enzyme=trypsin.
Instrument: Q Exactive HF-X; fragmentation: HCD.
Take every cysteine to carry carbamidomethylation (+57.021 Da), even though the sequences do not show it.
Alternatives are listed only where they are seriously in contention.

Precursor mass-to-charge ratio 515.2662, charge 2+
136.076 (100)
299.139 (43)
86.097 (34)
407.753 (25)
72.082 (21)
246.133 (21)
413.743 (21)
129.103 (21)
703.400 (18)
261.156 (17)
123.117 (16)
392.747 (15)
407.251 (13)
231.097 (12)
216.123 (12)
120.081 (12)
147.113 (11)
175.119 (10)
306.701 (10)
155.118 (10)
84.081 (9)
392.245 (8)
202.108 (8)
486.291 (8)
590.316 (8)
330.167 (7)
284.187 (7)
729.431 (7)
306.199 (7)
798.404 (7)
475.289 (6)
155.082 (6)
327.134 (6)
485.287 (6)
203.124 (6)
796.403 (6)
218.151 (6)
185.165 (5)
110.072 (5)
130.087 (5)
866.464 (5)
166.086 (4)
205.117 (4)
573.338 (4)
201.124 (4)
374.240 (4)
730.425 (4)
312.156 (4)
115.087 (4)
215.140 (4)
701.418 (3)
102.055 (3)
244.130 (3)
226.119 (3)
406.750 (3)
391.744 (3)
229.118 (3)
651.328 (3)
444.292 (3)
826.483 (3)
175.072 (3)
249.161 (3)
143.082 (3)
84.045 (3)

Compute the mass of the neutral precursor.
The value is 1028.518 Da, the product of (m/z − 1.00728) and 2.

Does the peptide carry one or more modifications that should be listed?
No modification to report.

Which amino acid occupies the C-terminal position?
Lysine, K.

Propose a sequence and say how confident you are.
  YYLDTINK: 0.99

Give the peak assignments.
84.08 = immonium K-NH3, 86.10 = immonium L/I, 129.10 = y1-H2O, 130.09 = y1-NH3, 136.08 = immonium Y, 147.11 = y1, 244.13 = y2-NH3, 261.16 = y2, 299.14 = a2, 312.16 = int. LDT-H2O, 327.13 = b2, 330.17 = int. LDT, 374.24 = y3, 475.29 = y4, 590.32 = y5, 703.40 = y6, 866.46 = y7

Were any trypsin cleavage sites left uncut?
None.

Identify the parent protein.
Similar to neural cell expressed, developmentally down-regulated 4-like (Esi_0185_0012, D7FP34), residues 466 to 473.